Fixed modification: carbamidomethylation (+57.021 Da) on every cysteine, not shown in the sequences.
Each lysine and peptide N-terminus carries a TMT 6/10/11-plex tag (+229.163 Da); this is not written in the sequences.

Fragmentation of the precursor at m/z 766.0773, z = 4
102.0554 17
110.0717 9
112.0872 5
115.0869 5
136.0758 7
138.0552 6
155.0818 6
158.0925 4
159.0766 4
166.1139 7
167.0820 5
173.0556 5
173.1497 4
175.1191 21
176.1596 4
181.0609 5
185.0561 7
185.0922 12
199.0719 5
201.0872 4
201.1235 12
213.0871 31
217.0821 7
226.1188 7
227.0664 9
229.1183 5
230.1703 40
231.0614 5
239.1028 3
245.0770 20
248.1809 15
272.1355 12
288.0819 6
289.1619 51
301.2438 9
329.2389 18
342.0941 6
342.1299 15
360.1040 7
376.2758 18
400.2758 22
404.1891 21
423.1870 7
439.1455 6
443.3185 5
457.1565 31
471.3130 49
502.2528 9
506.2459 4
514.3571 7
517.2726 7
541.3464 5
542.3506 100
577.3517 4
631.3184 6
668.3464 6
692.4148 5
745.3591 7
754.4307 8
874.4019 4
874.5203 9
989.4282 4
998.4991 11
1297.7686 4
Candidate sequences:
  VAAAPDEDLDGDDEDDAEDENNIDNR: 0.99
Modifications: only the fixed ones
Error: +1.5 ppm
Organism: Homo sapiens
Precursor neutral mass: 3060.280 Da
Residues the ladder does not order: P5-D6, E7-D8, L9-E18
Interpreted peaks: 542.3506 -> b4+, 289.1619 -> y2+, 471.3130 -> b3+, 230.1703 -> cleaved tag, 213.0871 -> int(PD), 457.1565 -> int(PDED), 400.2758 -> b2+, 404.1891 -> y3+, 175.1191 -> y1+, 245.0770 -> int(DE), 329.2389 -> b1+, 102.0554 -> immonium E, 342.1299 -> int(PDE), 185.0922 -> int(PD-CO), 201.1235 -> int(DL-CO), 272.1355 -> y2-NH3+, 998.4991 -> b8+, 227.0664 -> int(DE-H2O), 301.2438 -> a1+, 754.4307 -> b6+, 360.1040 -> int(DED), 217.0821 -> int(DE-CO), 745.3591 -> y6+, 514.3571 -> a4+, 517.2726 -> y4+, 342.0941 -> int(DED-H2O), 631.3184 -> y5+, 288.0819 -> int(DGD), 231.0614 -> int(DD), 173.0556 -> int(DG), 229.1183 -> int(DL), 443.3185 -> a3+, 112.0872 -> immonium R-NH3, 158.0925 -> y1-NH3+, 874.4019 -> y7+, 989.4282 -> y8+, 201.0872 -> int(AE)

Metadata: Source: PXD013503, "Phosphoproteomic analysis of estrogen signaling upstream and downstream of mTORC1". This one is from Homo sapiens. Recorded for this sample: strain: MCF-7; material: cells; mixed conditions: estrogen; estrogen plus rapamycin. Data were collected on Q Exactive.